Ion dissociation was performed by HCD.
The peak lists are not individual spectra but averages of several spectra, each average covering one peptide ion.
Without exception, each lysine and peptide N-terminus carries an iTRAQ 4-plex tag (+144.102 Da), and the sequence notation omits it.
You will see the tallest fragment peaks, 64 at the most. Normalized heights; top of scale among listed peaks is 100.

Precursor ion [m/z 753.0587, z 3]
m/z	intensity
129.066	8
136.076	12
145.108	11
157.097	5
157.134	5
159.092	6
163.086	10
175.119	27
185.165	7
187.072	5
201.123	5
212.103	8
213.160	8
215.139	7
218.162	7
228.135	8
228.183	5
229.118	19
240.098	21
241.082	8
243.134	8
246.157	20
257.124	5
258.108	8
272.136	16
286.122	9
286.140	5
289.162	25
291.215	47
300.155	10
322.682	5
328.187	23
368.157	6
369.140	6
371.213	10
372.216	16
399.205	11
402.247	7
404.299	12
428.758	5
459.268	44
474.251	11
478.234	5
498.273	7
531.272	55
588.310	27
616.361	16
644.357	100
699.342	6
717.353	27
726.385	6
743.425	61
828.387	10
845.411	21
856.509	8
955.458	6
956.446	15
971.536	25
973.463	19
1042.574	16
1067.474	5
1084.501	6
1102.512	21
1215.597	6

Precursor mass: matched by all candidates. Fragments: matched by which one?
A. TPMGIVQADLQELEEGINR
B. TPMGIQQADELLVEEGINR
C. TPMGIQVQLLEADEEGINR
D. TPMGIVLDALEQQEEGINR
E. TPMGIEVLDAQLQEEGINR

Choice D (TPMGIVLDALEQQEEGINR).

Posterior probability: 99%
Labelled peaks:
145.108	cleaved tag
175.119	y1+
185.165	internal IV-CO
187.072	internal DA
201.123	internal LD-CO
213.160	internal IV
215.139	internal LE-CO
218.162	a1+
228.135	internal IN
229.118	internal LD
240.098	internal EQ-H2O
243.134	internal LE
246.157	b1+
257.124	internal QQ
258.108	internal EQ
272.136	y2-NH3+
286.122	internal PMG
289.162	y2+
300.155	internal LDA
328.187	internal VLD
399.205	internal PMGI
402.247	y3+
459.268	y4+
474.251	b3+
478.234	y8-H2O++
498.273	internal PMGIV
531.272	b4+
588.310	y5+
616.361	a5+
644.357	b5+
699.342	y6-H2O+
717.353	y6+
743.425	b6+
828.387	y7-NH3+
845.411	y7+
856.509	b7+
955.458	y8-H2O+
956.446	y8-NH3+
971.536	b8+
973.463	y8+
1042.574	b9+
1084.501	y9-H2O+
1102.512	y9+
1215.597	y10+